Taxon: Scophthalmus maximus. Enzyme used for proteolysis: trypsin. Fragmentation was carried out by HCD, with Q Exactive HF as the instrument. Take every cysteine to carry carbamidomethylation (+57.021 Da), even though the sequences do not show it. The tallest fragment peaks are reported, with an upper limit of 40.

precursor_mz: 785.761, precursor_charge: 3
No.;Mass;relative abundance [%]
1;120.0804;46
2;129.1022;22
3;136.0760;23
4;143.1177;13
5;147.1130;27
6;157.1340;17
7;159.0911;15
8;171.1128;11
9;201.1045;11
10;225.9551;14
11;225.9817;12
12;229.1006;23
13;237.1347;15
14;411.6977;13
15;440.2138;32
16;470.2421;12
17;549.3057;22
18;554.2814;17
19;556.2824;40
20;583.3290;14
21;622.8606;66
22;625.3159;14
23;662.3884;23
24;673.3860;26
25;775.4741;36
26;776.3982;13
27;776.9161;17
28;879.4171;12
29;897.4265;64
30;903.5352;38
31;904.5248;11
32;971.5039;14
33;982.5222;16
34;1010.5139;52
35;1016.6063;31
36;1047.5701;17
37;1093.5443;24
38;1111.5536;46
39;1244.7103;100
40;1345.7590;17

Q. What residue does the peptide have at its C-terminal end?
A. Lysine (K).

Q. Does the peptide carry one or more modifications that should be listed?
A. Yes, the peptide carries oxidation on M4.

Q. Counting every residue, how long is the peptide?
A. 23 residues in total.

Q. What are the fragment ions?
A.
| m/z | ion |
|---|---|
| 147.11 | y1 +K |
| 549.31 | y5 |
| 662.39 | y6 +I |
| 775.47 | y7 +L |
| 903.54 | y8 +Q |
| 1016.61 | y9 +L |
| 1244.71 | y11 +PM |
| 622.86 | y11^2 |
| 1345.76 | y12 +T |
| 673.39 | y12^2 |
| 237.13 | b2 +HV |
| 554.28 | b5 +GM(ox)I |
| 625.32 | b6 +A |
| 897.43 | b10 |
| 1010.51 | b11 +I |
| 1111.55 | b12 +T |
| 556.28 | b12^2 |
| 129.10 | y1-18 |
| 411.70 | b9-18^2 |
| 879.42 | b10-18 |
| 440.21 | b10-18^2 |
| 1093.54 | b12-18 |
| 143.12 | int. GI-28 |
| 171.11 | int. GI |
| 201.10 | int. PM-28 |
| 229.10 | int. PM |
| 470.24 | int. PMLQ |
| 583.33 | int. PMLQL |

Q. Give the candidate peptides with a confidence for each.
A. {"HVGM(ox)IAGGTGITPMLQLITAVMK": "99%"}

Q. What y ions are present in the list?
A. y1, y5, y6, y7, y8, y9, y11 and y12.

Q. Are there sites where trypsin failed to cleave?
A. No.

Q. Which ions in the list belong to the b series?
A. b2, b5, b6, b10, b11 and b12.

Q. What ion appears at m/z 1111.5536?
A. m/z 1111.5536 is labelled b12, which refers to the first 12 residues (HVGMIAGGTGIT), charge 1+.